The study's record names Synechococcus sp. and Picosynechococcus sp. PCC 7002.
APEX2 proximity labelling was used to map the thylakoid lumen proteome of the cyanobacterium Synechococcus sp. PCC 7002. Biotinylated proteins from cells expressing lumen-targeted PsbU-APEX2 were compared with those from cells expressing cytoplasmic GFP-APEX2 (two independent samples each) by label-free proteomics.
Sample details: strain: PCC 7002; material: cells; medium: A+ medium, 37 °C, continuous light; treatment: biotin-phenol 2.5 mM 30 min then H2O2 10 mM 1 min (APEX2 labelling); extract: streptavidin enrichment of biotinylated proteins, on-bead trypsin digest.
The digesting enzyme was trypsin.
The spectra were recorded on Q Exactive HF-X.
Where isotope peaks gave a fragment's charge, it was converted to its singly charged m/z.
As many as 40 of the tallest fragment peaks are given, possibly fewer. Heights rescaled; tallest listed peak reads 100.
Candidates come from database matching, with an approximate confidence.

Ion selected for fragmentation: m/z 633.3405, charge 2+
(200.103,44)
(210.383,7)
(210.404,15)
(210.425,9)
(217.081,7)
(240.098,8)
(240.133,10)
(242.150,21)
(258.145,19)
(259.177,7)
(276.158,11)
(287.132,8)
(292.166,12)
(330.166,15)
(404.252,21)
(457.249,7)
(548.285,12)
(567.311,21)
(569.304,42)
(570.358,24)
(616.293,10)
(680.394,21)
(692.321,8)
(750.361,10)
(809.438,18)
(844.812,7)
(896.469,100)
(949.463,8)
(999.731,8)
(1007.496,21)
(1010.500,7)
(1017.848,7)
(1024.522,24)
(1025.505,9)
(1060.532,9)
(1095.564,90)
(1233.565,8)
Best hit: AVAQSELYKEK
Estimated confidence: very strong, 99%
Mods: none; Precursor error: +0.1 ppm; Bonds covered: 8 of 10; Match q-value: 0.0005; Protein match: Phycobilisome 32.3 kDa linker polypeptide, phycocyanin-associated, rod (cpcC, Q05237); Observed mass: 1264.666 Da; Residues the ladder does not order: A1-V2, E10-K11
Ion assignments:
y7: 896.469
y9: 1095.564
internal-AQ: 200.103
y8: 1024.522
y3: 404.252
y5: 680.394
b3: 242.150
y8-NH3: 1007.496
y4: 567.311
y2-H2O: 258.145
y6: 809.438
internal-SEL: 330.166
y9²⁺: 548.285
internal-YK: 292.166
y2: 276.158
internal-AQS: 287.132
internal-SE: 217.081